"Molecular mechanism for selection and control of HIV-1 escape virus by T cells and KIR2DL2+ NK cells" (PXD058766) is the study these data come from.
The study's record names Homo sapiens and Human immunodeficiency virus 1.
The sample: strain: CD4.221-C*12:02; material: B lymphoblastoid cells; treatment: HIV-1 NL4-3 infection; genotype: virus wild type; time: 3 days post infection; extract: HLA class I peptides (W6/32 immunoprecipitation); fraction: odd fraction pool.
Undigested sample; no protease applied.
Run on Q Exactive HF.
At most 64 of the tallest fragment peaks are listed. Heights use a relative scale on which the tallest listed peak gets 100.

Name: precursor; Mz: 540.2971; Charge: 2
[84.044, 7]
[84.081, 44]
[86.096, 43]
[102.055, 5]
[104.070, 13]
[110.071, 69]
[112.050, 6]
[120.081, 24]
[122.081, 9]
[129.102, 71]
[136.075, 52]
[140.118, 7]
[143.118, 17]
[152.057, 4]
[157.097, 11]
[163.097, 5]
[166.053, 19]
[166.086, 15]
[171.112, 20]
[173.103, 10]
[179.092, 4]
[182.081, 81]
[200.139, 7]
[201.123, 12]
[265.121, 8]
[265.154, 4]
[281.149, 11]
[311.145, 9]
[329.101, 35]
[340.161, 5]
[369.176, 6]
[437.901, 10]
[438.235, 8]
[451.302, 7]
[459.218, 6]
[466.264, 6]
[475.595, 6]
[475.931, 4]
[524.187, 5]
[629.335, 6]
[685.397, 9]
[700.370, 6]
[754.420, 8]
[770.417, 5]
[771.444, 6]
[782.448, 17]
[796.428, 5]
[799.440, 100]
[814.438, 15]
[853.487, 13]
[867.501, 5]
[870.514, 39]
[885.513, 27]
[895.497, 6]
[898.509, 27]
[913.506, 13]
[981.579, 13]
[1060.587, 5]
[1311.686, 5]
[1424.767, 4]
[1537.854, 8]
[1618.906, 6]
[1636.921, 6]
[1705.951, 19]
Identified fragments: 136.075 = immonium Y, 143.118 = a2, 171.112 = b2, 182.081 = y1, 281.149 = y2, 685.397 = b7, 771.444 = a8, 799.440 = b8, 870.514 = a9, 898.509 = b9
Likeliest peptide: VAVRTTGNVY
Est. probability: 90%
Elemental formula: C47H78N14O15
Calculated mass: 1078.5771 Da
Backbone bonds with an ion: 4 of 9
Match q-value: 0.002
Source protein: RING-type E3 ubiquitin-protein ligase PPIL2 (PPIL2, Q13356)
Position in protein: 117-126
Taxon: Homo sapiens
Neutral mass: 1078.580 Da
Order not shown by the fragments: V1-A2, V3-G7